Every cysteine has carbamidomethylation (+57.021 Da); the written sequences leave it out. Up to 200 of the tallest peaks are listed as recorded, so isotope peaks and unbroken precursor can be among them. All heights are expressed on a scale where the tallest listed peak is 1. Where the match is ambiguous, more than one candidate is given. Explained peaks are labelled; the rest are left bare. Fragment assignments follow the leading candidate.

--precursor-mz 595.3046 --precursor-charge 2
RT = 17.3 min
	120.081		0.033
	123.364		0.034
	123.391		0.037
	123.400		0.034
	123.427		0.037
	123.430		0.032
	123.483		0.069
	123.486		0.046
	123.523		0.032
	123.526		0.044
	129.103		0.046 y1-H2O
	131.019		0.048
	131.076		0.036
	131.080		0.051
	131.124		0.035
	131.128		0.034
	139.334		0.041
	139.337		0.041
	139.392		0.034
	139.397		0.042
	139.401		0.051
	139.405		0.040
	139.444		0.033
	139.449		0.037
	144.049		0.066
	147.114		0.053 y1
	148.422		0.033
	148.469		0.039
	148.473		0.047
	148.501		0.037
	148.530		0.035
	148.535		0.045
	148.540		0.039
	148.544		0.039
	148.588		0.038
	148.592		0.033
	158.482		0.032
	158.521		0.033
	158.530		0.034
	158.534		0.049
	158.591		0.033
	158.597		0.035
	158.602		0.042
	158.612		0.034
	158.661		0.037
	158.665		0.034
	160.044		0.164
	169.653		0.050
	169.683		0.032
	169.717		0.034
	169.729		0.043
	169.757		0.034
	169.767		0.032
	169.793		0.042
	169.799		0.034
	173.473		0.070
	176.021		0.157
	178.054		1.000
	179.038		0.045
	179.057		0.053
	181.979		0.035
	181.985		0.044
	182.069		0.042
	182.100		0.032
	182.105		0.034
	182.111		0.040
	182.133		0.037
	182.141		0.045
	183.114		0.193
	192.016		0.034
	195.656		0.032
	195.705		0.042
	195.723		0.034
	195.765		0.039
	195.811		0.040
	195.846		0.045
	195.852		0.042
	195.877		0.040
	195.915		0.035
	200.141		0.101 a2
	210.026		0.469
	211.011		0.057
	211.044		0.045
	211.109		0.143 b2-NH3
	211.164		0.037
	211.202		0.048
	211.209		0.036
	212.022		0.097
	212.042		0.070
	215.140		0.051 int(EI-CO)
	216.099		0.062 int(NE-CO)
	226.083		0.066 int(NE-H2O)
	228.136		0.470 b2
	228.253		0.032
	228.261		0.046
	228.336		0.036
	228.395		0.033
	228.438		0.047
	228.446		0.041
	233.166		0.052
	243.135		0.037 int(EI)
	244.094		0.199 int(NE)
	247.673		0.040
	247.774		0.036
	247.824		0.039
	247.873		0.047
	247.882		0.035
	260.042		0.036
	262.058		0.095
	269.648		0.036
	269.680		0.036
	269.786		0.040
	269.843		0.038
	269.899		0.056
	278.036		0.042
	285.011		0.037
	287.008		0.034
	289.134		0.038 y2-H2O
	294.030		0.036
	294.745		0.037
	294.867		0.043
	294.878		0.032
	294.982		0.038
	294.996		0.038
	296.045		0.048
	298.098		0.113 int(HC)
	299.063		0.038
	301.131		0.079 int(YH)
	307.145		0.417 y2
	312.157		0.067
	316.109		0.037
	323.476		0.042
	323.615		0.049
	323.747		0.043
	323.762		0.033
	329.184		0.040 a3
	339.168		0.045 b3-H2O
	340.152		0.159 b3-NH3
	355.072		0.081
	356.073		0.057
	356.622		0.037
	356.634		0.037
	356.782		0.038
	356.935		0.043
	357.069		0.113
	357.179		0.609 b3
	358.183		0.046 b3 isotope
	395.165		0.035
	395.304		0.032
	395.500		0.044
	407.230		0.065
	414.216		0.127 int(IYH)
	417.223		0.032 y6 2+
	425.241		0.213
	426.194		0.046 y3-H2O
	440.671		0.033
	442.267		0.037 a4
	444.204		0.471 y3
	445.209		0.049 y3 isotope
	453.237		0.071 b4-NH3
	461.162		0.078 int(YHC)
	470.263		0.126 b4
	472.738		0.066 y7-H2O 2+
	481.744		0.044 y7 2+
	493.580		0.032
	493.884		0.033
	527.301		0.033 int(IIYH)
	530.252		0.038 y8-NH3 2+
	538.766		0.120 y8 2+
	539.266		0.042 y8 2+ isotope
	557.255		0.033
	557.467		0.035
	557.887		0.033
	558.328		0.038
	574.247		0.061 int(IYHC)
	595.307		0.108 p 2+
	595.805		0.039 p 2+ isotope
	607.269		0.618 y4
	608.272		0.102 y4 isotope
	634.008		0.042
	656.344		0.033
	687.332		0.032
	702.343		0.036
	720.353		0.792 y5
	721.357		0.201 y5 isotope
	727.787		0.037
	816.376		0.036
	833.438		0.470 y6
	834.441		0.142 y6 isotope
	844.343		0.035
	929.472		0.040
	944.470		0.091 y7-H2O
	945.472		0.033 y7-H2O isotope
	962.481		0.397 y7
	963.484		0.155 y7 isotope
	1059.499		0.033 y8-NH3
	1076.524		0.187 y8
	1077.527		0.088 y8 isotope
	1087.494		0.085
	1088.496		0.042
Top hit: LNEIIYHCK
Est. probability: 99%
Chemical formula: C53H84N14O15S
Matched intensity: 48%
Cleavages seen: 8 of 8
Protein match: Threonine synthase (KsCSTR_15440, Q1Q1K9)
Protein positions: 19-27
Taxon: Kuenenia stuttgartiensis
Residues whose order the peaks leave open: none

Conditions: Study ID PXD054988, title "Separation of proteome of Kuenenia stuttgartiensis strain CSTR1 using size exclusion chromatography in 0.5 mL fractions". Biological source: Candidatus Kuenenia stuttgartensis. Sample details: run type: fraction series; strain: CSTR1; material: cell extract; extract: size exclusion fraction F18 (0.5 mL); fraction: F18. Proteolysis: trypsin. Measured on Orbitrap Fusion (HCD).